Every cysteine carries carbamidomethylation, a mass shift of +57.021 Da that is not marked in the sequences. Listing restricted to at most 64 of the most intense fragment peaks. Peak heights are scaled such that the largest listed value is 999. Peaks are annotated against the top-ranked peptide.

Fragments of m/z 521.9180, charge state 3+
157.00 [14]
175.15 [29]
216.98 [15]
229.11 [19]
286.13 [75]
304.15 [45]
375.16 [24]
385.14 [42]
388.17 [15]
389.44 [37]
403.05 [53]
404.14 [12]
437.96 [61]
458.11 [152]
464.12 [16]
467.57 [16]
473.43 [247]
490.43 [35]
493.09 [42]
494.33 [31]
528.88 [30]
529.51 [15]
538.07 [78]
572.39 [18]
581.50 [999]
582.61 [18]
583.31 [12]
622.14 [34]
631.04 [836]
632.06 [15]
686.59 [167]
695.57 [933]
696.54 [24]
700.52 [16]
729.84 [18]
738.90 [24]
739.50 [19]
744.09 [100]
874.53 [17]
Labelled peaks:
m/z 389.44: y6^2
m/z 874.53: y7
m/z 437.96: y7^2
m/z 538.07: y9^2
m/z 581.50: y10^2
m/z 631.04: y11^2
m/z 695.57: y12^2
m/z 738.90: y13^2
m/z 175.15: b2
m/z 304.15: b3
m/z 403.05: b4
m/z 490.43: b5
m/z 528.88: y9-H2O^2
m/z 686.59: y12-H2O^2
m/z 458.11: y12-H2O^3
m/z 286.13: b3-H2O
m/z 375.16: a4
m/z 473.43: y8^2 or b13^3
m/z 404.14: b4 13C
Suggested sequence: SSEVSEAPHEHNLK 99%
Precursor mass error: -0.2 ppm; Bond coverage: 7 of 13; Protein: Uncharacterized protein YabN (yabN, P37556); Protein positions: 404-417; Observed mass: 1562.732 Da; Peptide ends: one end was not made by the enzyme; Order not fixed by the main ion series: E6-A7, H9-K14

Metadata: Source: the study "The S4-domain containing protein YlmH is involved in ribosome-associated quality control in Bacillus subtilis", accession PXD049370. Biological source: Bacillus subtilis subsp. subtilis str. 168. Sample details: strain: 168; material: cells; medium: LB; extract: anti-FLAG affinity pull-down, in-gel tryptic digest. Digestion enzyme: trypsin. The instrument in this experiment was Q Exactive Plus. Expect fragment mass errors of up to 0.5 m/z.